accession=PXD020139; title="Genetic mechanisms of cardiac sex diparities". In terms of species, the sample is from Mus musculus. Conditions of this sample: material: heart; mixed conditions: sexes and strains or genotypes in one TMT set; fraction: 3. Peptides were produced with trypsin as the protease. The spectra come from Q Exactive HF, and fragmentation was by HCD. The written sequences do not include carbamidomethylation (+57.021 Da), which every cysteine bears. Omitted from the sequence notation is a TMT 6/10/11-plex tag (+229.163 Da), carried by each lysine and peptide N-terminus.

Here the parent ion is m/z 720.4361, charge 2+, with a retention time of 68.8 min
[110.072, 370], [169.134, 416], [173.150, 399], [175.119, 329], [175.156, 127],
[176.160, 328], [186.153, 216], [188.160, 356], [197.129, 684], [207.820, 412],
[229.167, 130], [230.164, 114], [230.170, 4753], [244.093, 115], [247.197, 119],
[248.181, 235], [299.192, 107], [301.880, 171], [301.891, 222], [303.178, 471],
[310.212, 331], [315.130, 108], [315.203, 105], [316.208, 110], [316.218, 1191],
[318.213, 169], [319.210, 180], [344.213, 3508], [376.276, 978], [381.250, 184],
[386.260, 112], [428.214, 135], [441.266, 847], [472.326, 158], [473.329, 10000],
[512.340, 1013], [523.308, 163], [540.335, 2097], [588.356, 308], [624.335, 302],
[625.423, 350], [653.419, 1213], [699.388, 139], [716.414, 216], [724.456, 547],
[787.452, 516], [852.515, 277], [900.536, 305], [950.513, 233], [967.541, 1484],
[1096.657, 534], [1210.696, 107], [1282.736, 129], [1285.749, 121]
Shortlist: {"NPVIAQDPK": 0.99}
Bonds covered: 8 of 8 | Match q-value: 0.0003 | Precursor neutral mass: 1438.858 Da | Residues whose order the peaks leave open: none
Matched peaks: 376.276 y1+, 473.329 y2+, 588.356 y3+, 716.414 y4+, 787.452 y5+, 900.536 y6+, 1096.657 y8+, 344.213 b1+, 441.266 b2+, 540.335 b3+, 653.419 b4+, 724.456 b5+, 852.515 b6+, 967.541 b7+, 699.388 y4-NH3+, 523.308 b3-NH3+, 950.513 b7-NH3+, 316.218 a1+, 512.340 a3+, 625.423 a4+, 169.134 internal PV-CO, 197.129 internal PV, 244.093 internal QD, 310.212 internal PVI, 315.130 internal AQD, 381.250 internal PVIA, 428.214 internal IAQD, 624.335 internal PVIAQD, 230.170 tag ion